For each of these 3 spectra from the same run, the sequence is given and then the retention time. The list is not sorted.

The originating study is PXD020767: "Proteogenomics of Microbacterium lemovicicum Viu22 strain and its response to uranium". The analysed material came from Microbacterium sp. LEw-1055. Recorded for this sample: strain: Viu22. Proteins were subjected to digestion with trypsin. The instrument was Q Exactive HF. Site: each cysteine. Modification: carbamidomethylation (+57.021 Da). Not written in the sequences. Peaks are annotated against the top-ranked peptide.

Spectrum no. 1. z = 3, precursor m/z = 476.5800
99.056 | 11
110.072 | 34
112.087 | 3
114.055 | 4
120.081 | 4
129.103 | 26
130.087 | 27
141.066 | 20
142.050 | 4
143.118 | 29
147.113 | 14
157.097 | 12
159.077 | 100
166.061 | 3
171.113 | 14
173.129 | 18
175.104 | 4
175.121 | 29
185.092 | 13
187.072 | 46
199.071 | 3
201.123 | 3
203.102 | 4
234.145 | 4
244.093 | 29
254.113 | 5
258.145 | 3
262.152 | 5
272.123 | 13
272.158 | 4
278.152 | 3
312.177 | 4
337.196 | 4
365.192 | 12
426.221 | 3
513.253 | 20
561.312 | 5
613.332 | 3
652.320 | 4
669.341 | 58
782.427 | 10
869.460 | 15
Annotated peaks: 175.121 -> y1 +R | 312.177 -> y2 +H | 426.221 -> y3 +N | 513.253 -> y4 +S | 669.341 -> y6 +GV | 782.427 -> y7 +I | 869.460 -> y8 +S | 187.072 -> b2 +DA | 244.093 -> b3 +G | 652.320 -> y6-NH3 | 159.077 -> a2 | 129.103 -> int GV-CO | 143.118 -> int GL-CO | 157.097 -> int GV | 171.113 -> int GL | 173.129 -> int SI-CO | 185.092 -> int TT-H2O | 201.123 -> int SI | 203.102 -> int TT | 258.145 -> int SIG | 272.158 -> int GLT | 110.072 -> imm H | 112.087 -> imm R-NH3
Proposed peptides:
#1 DAGLTTSIGVSNHR [near certain]
Retention time: 42.1 min

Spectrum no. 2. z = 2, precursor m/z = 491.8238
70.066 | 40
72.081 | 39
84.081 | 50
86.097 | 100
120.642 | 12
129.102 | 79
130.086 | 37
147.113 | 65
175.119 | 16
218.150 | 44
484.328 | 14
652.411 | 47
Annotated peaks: 147.113 -> y1 +K | 218.150 -> y2 +A | 484.328 -> b4 | 652.411 -> b6 +PA | 129.102 -> y1-H2O | 130.086 -> y1-NH3 | 70.066 -> imm P | 84.081 -> imm K-NH3 | 86.097 -> imm L/I
Proposed peptides:
#1 TRLIPAIAK [near certain]
Retention time: 42.9 min

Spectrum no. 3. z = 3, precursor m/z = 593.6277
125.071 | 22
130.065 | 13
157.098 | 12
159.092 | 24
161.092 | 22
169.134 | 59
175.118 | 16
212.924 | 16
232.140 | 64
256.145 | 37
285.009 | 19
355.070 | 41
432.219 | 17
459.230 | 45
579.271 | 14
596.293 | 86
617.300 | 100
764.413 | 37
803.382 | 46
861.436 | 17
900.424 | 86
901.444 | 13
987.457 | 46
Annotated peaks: 175.118 -> y1 +R | 232.140 -> y2 +G | 432.219 -> y4 +AE | 617.300 -> y6 +GQ | 803.382 -> y7 +W | 900.424 -> y8 +P | 987.457 -> y9 +S | 459.230 -> b5 | 596.293 -> b6 +H | 579.271 -> b6-NH3 | 861.436 -> b9-H2O | 161.092 -> a2 | 159.092 -> imm W
Proposed peptides:
#1 TSGGRHPVSPWGQAEGR [near certain]
Retention time: 26.9 min